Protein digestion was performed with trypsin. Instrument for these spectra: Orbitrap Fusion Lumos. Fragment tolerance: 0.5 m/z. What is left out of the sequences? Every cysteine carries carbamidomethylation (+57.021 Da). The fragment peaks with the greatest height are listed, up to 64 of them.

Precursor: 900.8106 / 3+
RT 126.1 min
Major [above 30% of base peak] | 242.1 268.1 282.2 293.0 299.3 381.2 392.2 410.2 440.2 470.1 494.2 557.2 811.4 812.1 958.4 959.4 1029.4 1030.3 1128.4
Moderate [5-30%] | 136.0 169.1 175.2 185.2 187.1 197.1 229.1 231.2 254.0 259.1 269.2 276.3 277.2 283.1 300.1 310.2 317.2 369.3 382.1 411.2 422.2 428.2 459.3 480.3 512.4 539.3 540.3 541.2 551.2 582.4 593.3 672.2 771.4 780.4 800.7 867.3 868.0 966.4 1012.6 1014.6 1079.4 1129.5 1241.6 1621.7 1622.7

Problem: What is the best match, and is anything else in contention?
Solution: EGLQFYEVIPVALIVAGTQMATGHR (0.99)

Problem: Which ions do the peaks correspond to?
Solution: 136.0 imm Y, 169.1 b2-H2O, 185.2 y3++, 187.1 b2, 428.2 b4, 470.1 y4, 541.2 y5, 557.2 b5-H2O, 672.2 y6, 811.4 y16++, 867.3 b7, 868.0 y17++, 958.4 y9, 959.4 y9 13C, 966.4 b8, 1029.4 y10, 1030.3 y10 13C, 1079.4 b9, 1128.4 y11, 1129.5 y11 13C, 1241.6 y12, 1621.7 y16, 1622.7 y16 13C

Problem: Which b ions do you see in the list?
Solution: b2, b4, b7, b8 and b9.

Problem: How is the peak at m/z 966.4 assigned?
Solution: For m/z 966.4, the assignment is b8: the first 8 residues (EGLQFYEV), charge 1+.

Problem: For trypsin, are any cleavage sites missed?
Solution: None present.

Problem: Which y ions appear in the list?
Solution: y3, y4, y5, y6, y9, y10, y11, y12, y16 and y17.